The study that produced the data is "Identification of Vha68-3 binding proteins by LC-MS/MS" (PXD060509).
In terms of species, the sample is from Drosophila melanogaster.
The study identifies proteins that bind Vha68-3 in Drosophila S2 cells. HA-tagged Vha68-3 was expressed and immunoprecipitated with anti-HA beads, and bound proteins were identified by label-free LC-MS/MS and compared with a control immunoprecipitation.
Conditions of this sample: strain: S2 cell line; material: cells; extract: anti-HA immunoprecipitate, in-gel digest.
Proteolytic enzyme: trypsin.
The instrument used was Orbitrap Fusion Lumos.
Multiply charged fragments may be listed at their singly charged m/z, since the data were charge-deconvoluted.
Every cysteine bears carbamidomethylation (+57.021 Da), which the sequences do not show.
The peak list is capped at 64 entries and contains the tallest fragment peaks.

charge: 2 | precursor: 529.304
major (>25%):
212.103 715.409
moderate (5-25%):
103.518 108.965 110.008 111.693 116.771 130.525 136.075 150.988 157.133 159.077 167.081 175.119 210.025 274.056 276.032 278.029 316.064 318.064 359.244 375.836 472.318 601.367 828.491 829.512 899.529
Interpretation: GTAINELIAR
Chance of being right: 0.99
PTMs: none; Chemical formula: C45H80N14O15; Calculated mass: 1056.5928 Da; Residues whose order the peaks leave open: G1-T2, I8-A9
Marked peaks: 159.077 -> b2, 175.119 -> y1, 212.103 -> b3-H2O, 359.244 -> y3, 472.318 -> y4, 601.367 -> y5, 715.409 -> y6, 828.491 -> y7, 899.529 -> y8